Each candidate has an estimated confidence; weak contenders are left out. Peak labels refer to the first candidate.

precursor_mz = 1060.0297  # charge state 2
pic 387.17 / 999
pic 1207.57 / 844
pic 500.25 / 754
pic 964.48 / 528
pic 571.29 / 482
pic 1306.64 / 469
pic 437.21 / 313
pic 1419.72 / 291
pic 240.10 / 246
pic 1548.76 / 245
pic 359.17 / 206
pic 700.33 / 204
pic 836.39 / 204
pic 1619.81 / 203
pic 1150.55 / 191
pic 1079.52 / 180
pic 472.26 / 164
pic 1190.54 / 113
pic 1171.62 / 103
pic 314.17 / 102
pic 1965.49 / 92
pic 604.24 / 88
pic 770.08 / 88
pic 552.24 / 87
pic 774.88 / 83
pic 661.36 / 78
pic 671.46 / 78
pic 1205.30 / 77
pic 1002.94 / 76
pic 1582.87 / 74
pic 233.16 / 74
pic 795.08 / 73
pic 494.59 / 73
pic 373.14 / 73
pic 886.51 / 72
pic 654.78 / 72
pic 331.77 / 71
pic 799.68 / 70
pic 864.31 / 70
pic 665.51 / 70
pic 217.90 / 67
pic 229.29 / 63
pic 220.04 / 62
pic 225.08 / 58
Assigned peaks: y3 +FDR 437.21 | y4 +D 552.24 | y7 +GQV 836.39 | y8 +K 964.48 | y9 +D 1079.52 | y10 +A 1150.55 | y11 +G 1207.57 | y12 +V 1306.64 | y13 +L 1419.72 | y14 +E 1548.76 | y14++ 774.88 | y15 +A 1619.81 | b2 +[Gln->pyro-Glu]-QQ 240.10 | b3 +F 387.17 | b4 +L 500.25 | b5 +A 571.29 | b6 +E 700.33 | y11-NH3 1190.54 | a3 359.17 | a4 472.26 | int. LAE 314.17
Best candidate: [Gln->pyro-Glu]-QQFLAELVGADKGQVDFDR
Conf.: 99%
Mods: cyclisation to pyroglutamate on the N-terminus
Formula: C94H143N25O31
Theoretical neutral mass: 2118.0382 Da
Error: +3.1 ppm
Matched intensity: 80%
Backbone bonds with an ion: 13 of 18
Protein: Peptide ABC transporter, periplasmic peptide-binding protein (CT1632, Q8KBZ8)
Protein positions: 116-134
Species: Chlorobaculum tepidum
Measured neutral mass: 2118.045 Da
Order not shown by the fragments: Q1-Q2, G13-V15, F17-R19

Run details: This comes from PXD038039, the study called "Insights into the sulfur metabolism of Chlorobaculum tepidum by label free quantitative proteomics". Organism: Chlorobaculum tepidum TLS. Experimental condition: material: whole cell lysate; time: 20 hours post incubation. Proteins were proteolysed with trypsin. Fragmentation type: HCD.